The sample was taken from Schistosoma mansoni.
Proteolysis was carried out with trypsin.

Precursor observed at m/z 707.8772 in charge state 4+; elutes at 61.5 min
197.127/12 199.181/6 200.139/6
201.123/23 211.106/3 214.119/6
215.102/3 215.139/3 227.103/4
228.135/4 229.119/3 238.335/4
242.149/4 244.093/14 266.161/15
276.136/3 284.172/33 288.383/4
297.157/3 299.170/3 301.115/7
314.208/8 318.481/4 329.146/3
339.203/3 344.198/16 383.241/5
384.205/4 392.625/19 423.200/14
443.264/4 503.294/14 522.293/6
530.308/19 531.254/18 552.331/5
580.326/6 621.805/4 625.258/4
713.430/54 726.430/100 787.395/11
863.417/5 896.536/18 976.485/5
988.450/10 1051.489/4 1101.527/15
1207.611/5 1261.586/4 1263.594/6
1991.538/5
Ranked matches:
#1 RATSDKSWGFVLQGGVDQGLPVFVHK, 60%
Peak identities: int(GGV) = 214.12, y2-H2O = 266.16, y2 = 284.17, int(LQG) = 299.17, int(DQG) = 301.12, int(GGVD) = 329.15, int(PVF) = 344.20, y3 = 383.24, int(FVH) = 384.21, int(PVFV) = 443.26, y4 = 530.31, b5 = 531.25, int(PVFVH) = 580.33, y6 = 726.43, b15-NH3²⁺ = 787.40, y8 = 896.54